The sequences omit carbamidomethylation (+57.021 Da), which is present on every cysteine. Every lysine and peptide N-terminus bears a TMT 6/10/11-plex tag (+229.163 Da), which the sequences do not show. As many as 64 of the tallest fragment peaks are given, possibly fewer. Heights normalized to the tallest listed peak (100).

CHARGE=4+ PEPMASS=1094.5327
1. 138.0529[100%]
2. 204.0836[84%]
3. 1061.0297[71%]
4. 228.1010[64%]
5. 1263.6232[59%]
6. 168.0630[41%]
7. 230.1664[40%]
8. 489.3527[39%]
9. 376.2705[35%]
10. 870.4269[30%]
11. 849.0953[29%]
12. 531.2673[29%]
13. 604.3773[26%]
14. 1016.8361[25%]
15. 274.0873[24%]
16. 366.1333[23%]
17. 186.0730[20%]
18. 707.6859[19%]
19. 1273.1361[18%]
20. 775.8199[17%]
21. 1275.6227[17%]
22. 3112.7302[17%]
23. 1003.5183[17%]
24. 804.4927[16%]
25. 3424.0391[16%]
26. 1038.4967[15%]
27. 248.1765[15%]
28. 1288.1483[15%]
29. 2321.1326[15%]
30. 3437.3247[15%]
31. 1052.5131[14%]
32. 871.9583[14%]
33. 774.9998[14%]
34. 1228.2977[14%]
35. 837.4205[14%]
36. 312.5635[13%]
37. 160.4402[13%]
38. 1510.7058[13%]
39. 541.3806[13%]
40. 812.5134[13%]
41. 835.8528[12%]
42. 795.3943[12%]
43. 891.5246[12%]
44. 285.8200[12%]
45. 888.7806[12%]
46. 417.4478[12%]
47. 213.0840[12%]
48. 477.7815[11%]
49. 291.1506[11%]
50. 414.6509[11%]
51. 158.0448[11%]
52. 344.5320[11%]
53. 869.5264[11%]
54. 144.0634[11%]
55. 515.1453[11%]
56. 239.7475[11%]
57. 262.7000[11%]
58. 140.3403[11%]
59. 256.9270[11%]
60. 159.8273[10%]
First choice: ATTRADTDVDKAQSSDLM(ox)LDTSSLDPDCSSIDIK (90%)
Modified residues: oxidation on M18 | Formula: C172[13C]12H307N44[15N]3O70S2 | Monoisotopic mass: 4374.1663 Da | Mass error: -14.8 ppm | Explained intensity: 32% | Cleavages seen: 11 of 33 | Protein match: DNA-directed RNA polymerase II subunit GRINL1A (Polr2m, Q6P6I6) | Position in protein: 88-121 | Protein's organism: Mus musculus | Neutral mass: 4374.102 Da | Residues the ladder does not order: A1-D8, V9-D10, K11-S15, L17-D20, T21-D25, P26-C28, S30-I31
Assigned peaks:
mz,ion
1061.0297,b16++
1263.6232,y9+
230.1664,intact tag
489.3527,y2+
376.2705,y1+
870.4269,b20+++
531.2673,b8++
604.3773,y3+
707.6859,b16+++
1275.6227,b10+
1003.5183,b15++
804.4927,y5+
1052.5131,b16-NH3++
891.5246,y6+

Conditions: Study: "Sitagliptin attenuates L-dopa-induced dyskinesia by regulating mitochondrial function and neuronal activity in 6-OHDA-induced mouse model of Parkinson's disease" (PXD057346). Organism of origin: Mus musculus. Conditions of this sample: run type: fraction series; material: striatum; mixed conditions: vehicle + L-dopa and sitagliptin + L-dopa; fraction: fraction 11. Proteins were subjected to digestion with trypsin. Acquisition details: instrument Orbitrap Exploris 240, fragmentation HCD.